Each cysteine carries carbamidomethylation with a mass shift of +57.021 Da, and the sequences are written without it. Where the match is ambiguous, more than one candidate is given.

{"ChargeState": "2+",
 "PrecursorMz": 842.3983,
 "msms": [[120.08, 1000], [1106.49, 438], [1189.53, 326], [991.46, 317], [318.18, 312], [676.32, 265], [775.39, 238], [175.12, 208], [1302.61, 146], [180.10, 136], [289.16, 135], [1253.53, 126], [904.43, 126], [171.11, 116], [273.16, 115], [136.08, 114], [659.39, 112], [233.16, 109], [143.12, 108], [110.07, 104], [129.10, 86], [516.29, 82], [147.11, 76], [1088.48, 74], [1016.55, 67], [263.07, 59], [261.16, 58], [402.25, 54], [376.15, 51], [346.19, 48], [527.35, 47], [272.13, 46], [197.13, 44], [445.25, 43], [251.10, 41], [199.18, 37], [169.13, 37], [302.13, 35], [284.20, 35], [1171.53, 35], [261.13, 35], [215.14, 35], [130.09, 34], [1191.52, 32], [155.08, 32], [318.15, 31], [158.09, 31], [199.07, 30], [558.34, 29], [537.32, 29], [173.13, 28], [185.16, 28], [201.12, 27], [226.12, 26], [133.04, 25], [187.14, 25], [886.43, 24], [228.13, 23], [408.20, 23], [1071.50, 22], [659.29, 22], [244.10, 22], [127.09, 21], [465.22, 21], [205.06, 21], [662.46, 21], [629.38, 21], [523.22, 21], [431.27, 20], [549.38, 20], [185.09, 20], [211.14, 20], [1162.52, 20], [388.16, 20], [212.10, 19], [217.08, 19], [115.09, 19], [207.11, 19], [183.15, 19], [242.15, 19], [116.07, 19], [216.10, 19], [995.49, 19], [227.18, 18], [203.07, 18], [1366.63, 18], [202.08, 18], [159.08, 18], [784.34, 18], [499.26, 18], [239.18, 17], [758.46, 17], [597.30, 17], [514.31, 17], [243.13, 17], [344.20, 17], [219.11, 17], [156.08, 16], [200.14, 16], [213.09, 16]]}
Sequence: GLFLM(ox)DSEVCNINR
Conf.: very high, 99%
Chemical formula: C70H114N20O24S2
Calculated mass: 1682.7756 Da
Mass error: +3.8 ppm
Explained intensity: 68%
Bond coverage: 12 of 13
Precursor neutral mass: 1682.782 Da
Fragment assignments: 120.08 is imm(F); 133.04 is imm(C(cam)); 143.12 is a2; 158.09 is y1-NH3; 171.11 is b2; 175.12 is y1; 199.07 is int(SE-H2O); 200.14 is int(NI-CO); 203.07 is int(DS); 217.08 is int(SE); 228.13 is int(NI); 233.16 is int(LF-CO); 261.13 is int(LM(ox)); 261.16 is int(LF); 263.07 is int(M(ox)D); 272.13 is y2-NH3; 289.16 is y2; 318.18 is b3; 376.15 is int(LM(ox)D); 388.16 is int(CNI); 402.25 is y3; 408.20 is int(FLM(ox)); 431.27 is b4; 499.26 is y4-NH3; 514.31 is b5-CH4SO; 516.29 is y4; 523.22 is int(FLM(ox)D); 659.29 is y5-NH3; 676.32 is y5; 775.39 is y6; 904.43 is y7; 991.46 is y8; 1088.48 is y9-H2O; 1106.49 is y9; 1189.53 is y10-CH4SO; 1253.53 is y10; 1302.61 is y11-CH4SO

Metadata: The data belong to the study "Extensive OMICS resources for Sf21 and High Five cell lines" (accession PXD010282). The study covers Spodoptera frugiperda and Trichoplusia ni. Conditions of this sample: strain: Sf21; material: cells; extract: tryptic peptides, high pH reversed-phase prefractionated; method: MaxQuant Andromeda peak list, HCD FTMS. Protease for the digest: trypsin. Fragment peaks have been charge-reduced to 1+ wherever their charge could be determined.